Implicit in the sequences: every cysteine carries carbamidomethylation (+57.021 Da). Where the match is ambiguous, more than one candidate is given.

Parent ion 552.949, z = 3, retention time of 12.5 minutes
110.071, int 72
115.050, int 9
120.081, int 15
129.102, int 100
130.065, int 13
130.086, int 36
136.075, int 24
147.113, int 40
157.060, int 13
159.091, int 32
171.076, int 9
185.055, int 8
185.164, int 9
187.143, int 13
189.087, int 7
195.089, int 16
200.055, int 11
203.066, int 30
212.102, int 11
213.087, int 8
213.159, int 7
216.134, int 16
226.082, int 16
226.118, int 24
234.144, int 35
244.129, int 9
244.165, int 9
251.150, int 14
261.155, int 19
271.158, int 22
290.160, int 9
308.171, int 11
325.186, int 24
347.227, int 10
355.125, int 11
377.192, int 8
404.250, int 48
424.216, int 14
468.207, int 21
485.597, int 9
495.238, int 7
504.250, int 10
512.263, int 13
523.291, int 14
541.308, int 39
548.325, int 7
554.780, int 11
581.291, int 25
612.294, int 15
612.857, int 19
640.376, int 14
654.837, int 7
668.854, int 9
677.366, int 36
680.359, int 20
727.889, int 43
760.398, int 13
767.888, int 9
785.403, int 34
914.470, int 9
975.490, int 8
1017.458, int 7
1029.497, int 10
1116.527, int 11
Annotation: 147.113: y1, 234.144: y2, 347.227: y3, 404.250: y4, 541.308: y5, 271.158: y5++, 640.376: y6, 548.325: y9++, 677.366: y11++, 727.889: y12++, 485.597: y12+++, 785.403: y13++, 203.066: b2, 1017.458: b8, 1116.527: b9, 129.102: y1-H2O, 130.086: y1-NH3, 216.134: y2-H2O, 668.854: y11-NH3++, 185.055: b2-H2O, 195.089: internal HG, 308.171: internal HGL, 110.071: immonium H, 159.091: immonium W
Peptide matches:
#1 SN[Deamidated]TEERLWVHGLSK (secure)
Modifications: deamidation on N2 | Explained intensity: 57% | Protein: Semenogelin-1 (SEMG1, P04279) | Precursor neutral mass: 1655.825 Da | Residues whose order the peaks leave open: R6-W8

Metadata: Sample from Homo sapiens. Recorded for this sample: material: seminal plasma. Fragmentation by HCD.